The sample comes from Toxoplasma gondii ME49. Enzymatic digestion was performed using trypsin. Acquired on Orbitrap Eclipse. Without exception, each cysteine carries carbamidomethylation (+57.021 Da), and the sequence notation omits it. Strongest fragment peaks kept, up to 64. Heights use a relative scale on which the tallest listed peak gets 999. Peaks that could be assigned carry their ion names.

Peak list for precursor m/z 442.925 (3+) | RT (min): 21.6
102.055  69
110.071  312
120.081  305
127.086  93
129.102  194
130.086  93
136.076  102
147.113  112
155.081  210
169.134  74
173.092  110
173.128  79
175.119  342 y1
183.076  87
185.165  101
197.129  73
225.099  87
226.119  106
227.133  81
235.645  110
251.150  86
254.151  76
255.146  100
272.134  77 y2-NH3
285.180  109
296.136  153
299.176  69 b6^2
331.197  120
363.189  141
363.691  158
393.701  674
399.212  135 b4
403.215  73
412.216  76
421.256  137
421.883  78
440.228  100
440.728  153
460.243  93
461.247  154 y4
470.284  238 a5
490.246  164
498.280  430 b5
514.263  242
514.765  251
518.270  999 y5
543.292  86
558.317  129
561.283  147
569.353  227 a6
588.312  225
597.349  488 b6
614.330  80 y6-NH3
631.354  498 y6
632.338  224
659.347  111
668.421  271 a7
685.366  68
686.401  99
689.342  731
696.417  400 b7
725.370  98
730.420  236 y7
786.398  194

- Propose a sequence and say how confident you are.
    GRGQVVVIGATNR [high]

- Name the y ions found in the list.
  y1, y4, y5, y6 and y7.

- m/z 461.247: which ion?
  The ion at m/z 461.247 is y4, corresponding to the last 4 residues (ATNR), charge 1+.

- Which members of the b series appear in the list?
  b4, b5, b6 and b7.